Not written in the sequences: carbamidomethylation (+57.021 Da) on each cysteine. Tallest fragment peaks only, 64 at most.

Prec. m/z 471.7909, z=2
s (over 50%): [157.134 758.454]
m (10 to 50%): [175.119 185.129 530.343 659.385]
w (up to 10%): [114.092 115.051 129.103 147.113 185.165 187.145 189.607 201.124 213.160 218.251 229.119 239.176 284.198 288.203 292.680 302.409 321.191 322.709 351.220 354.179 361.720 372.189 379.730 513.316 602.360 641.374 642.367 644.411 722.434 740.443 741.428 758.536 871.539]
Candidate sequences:
1. AIVEK[GG]LR	99%
Calculated mass: 941.5658 Da
Error: +1.5 ppm
Share of listed intensity explained: 92%
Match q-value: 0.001
Source protein: X-ray repair cross-complementing protein 6 (XRCC6, P12956)
Precursor neutral mass: 941.567 Da
Assigned peaks: 157.134 a2; 175.119 y1; 185.129 b2; 185.165 internal IV-CO; 201.124 internal VE-CO; 213.160 internal IV; 229.119 internal VE; 284.198 b3; 288.203 y2; 321.191 y4-H2O++; 354.179 internal EK[GG]-H2O; 372.189 internal EK[GG]; 379.730 y5++; 513.316 y3-NH3; 530.343 y3; 641.374 y4-H2O; 659.385 y4; 740.443 y5-H2O; 741.428 y5-NH3; 758.454 y5; 871.539 y6

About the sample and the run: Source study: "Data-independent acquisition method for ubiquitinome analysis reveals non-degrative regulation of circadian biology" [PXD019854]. Sample species: Homo sapiens. The sample: strain: U2OS; material: cells; treatment: MG132 (proteasome inhibitor); dose: 10 µM; time: 4 h; medium: DMEM with 10% fetal bovine serum; extract: diGly (K-ε-GG) antibody enrichment; fraction: pool P1. The peptides result from digestion with trypsin. Acquired on Q Exactive with HCD.